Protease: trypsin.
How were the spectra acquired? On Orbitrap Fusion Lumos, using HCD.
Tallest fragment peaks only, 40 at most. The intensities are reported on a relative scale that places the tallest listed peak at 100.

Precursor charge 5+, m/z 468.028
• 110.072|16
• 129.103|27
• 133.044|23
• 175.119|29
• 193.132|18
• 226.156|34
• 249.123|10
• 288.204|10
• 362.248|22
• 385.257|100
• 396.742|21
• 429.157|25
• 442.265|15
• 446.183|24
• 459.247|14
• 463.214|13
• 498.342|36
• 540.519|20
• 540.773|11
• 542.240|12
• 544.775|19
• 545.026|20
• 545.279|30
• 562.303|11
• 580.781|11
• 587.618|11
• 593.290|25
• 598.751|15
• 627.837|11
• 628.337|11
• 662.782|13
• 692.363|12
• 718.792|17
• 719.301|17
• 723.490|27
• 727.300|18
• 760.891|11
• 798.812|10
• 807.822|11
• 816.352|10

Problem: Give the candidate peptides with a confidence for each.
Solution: C(+57.02)ERLPC(+57.02)HENQEC(+57.02)PKLPLR
Certainty: secure, 99%
Lower-ranked matches: nothing close

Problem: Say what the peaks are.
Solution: 385.257 y3, 498.342 y4, 226.156 int. PK, 175.119 y1, 723.490 y6, 429.157 b3-NH3, 593.290 y14^3, 446.183 b3, 133.044 a1, 362.248 y6^2, 193.132 y3^2, 727.300 b11^2, 718.792 b11-NH3^2, 110.072 imm H, 598.751 b9^2, 442.265 y7^2, 662.782 b10^2, 692.363 y11^2, 542.240 b4-NH3, 562.303 y9-NH3^2, 628.337 y10^2 13C, 760.891 y12^2, 627.837 y10^2, 816.352 b6, 798.812 b12-NH3^2, 288.204 y2

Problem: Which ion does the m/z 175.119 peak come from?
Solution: Assignment for m/z 175.119: y1, i.e. the last residue (R), charge 1+.